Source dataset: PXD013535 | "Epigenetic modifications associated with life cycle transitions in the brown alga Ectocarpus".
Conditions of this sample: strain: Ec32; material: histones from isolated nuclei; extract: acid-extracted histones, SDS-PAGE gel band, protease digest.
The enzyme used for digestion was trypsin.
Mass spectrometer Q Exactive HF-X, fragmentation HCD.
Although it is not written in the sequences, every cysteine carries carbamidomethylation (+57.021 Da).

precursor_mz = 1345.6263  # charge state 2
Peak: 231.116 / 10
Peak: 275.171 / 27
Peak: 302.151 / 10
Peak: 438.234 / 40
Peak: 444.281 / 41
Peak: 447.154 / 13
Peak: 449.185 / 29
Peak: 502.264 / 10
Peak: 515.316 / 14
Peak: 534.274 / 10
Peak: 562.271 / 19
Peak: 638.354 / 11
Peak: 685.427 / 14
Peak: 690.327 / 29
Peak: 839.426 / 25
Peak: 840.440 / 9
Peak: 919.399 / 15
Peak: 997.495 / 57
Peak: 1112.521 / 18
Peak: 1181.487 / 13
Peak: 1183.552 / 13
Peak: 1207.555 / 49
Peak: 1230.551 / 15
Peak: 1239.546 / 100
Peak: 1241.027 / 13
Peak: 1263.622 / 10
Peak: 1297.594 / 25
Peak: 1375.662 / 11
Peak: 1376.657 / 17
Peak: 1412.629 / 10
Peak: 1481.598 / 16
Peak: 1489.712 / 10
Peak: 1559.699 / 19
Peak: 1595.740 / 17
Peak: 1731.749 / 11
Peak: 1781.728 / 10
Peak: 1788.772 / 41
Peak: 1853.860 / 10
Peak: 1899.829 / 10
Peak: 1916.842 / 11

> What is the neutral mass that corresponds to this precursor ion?
Take the m/z, subtract 1.00728, multiply what remains by 2, and you get 2689.238 Da.

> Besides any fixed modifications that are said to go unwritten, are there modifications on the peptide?
Affirmative: oxidation on M6.

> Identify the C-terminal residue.
Lysine (K)

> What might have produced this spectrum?
VIPGFM[Oxidation]LQGGDFDNADGTGGSSIYGAK, 99%

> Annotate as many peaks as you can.
275.171 y3, 302.151 int(PGF), 438.234 y4, 449.185 int(PGFM[Oxidation]), 562.271 int(PGFM[Oxidation]L), 638.354 y6, 690.327 int(PGFM[Oxidation]LQ), 839.426 y9, 997.495 y11, 1112.521 y12, 1183.552 y13, 1207.555 y25-CH4SO++, 1230.551 y25-H2O++, 1239.546 y25++, 1297.594 y14, 1412.629 y15, 1559.699 y16, 1731.749 y18, 1788.772 y19, 1916.842 y20

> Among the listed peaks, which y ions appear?
y3, y4, y6, y9, y11, y12, y13, y14, y15, y16, y18, y19, y20 and y25.

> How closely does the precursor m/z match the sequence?
The error is +1.9 ppm, given a calculated m/z of 1345.6238.

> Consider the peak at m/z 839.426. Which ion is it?
m/z 839.426 is assigned as y9, that is, the last 9 residues (GGSSIYGAK), charge 1+.